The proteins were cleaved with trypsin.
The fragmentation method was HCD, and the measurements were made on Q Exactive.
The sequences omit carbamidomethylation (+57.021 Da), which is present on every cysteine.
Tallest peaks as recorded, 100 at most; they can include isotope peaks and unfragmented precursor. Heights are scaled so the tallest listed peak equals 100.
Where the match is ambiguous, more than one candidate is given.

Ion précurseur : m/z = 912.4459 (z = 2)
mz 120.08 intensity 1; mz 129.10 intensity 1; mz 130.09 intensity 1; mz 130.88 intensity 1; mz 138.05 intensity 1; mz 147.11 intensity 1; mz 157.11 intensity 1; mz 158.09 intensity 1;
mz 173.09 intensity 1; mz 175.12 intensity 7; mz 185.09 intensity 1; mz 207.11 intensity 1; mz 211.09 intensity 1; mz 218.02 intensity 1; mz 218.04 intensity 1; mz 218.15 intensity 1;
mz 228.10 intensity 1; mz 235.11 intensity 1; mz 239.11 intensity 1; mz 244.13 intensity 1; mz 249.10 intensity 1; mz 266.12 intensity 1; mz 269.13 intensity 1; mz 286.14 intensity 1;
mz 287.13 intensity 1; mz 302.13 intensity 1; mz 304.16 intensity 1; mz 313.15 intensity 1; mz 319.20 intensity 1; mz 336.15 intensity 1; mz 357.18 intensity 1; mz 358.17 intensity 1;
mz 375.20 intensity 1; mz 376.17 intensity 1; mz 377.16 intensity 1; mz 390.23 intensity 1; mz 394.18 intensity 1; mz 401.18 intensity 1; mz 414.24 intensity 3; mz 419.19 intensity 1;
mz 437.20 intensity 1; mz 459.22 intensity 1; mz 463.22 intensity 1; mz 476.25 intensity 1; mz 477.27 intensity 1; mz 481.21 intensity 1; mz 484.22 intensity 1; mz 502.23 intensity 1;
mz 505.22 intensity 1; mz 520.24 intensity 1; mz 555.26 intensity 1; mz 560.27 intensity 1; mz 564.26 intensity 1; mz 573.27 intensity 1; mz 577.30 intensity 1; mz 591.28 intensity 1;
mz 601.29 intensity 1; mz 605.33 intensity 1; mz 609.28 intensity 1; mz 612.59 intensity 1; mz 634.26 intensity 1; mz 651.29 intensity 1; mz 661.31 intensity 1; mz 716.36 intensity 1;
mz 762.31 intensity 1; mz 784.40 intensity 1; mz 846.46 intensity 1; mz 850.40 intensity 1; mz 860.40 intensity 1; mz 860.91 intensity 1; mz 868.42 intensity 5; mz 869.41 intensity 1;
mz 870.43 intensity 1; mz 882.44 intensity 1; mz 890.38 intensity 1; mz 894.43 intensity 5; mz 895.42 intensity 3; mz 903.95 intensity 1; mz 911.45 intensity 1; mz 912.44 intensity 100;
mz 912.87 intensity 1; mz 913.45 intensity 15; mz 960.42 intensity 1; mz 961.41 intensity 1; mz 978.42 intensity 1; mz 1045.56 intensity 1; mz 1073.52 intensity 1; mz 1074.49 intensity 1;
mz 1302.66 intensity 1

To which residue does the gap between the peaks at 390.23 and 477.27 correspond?
For a gap of 87.04, the match is serine (S), with residue mass 87.03.

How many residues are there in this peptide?
16 residues.

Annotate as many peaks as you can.
y1 +K at 147.11, y2 +A at 218.15, y3 +T at 319.20, y4 +A at 390.23, y5 +S at 477.27, y6 +Q at 605.33, y8 +LQ at 846.46, y10 +QA at 1045.56, y12 +EQ at 1302.66, y14²⁺ +HQ at 784.40, b3 +QQH at 394.18, b5 +QE at 651.29, y1-H2O at 129.10, y1-NH3 at 130.09, y7-NH3 at 716.36, b2-H2O at 239.11, b3-H2O at 376.17, b3-NH3 at 377.16, b4-NH3 at 505.22, b5-NH3 at 634.26, b6-NH3 at 762.31, b7-NH3 at 890.38, b8-H2O at 960.42, b8-NH3 at 961.41, b8-NH3²⁺ at 481.21, b9-H2O at 1073.52, b9-NH3 at 1074.49, b10-H2O²⁺ at 601.29, precursor-NH3²⁺ at 903.95, int(ATA) at 244.13, int(QSA-H2O) at 269.13, int(QSA) at 287.13

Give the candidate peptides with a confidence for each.
* QQHQEQQALQQSATAK (90%)